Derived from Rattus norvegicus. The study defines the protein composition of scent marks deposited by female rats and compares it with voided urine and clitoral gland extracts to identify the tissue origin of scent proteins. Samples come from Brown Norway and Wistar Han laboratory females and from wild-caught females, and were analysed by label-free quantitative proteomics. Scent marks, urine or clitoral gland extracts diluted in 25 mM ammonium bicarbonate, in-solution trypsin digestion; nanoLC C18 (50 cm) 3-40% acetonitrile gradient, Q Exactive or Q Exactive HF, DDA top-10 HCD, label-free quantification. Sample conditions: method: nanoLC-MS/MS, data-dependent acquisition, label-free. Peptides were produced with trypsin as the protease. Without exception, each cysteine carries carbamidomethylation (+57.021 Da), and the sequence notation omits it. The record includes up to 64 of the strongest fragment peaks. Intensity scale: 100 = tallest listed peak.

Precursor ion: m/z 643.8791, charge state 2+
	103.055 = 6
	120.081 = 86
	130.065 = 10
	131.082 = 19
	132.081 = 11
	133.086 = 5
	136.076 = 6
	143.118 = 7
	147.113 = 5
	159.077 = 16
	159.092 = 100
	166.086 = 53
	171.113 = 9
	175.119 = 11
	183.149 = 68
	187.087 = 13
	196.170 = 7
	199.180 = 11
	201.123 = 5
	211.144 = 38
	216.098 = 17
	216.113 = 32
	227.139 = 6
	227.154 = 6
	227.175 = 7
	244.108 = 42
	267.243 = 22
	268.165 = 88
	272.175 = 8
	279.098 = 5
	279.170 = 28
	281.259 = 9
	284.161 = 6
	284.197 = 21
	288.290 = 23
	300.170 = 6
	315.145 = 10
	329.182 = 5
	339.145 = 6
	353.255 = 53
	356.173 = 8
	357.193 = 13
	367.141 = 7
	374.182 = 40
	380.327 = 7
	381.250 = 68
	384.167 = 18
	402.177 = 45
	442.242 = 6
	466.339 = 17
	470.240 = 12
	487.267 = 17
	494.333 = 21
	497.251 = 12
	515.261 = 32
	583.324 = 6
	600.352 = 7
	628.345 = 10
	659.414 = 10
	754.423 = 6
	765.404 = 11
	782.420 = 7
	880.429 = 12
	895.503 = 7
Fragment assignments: 166.086 is y1; 279.170 is y2; 659.414 is y6; 159.077 is b2; 216.098 is b3; 402.177 is b4; 515.261 is b5; 628.345 is b6; 895.503 is b9; 384.167 is b4-H2O; 497.251 is b5-H2O; 131.082 is a2; 374.182 is a4; 487.267 is a5; 600.352 is a6; 268.165 is internal PIG; 284.197 is internal IGL; 315.145 is internal AGW; 357.193 is internal GWI; 381.250 is internal IPIG; 494.333 is internal PIGLL; 120.081 is imm. F; 159.092 is imm. W
Ranking:
- SAGWIIPIGLLF (99%)
Mods: none; Molecular formula: C65H99N13O14; Calculated mass: 1285.7434 Da; Precursor mass error: +0.2 ppm; Backbone bonds with an ion: 8 of 11; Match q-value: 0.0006; Cleavage: one end was not made by the enzyme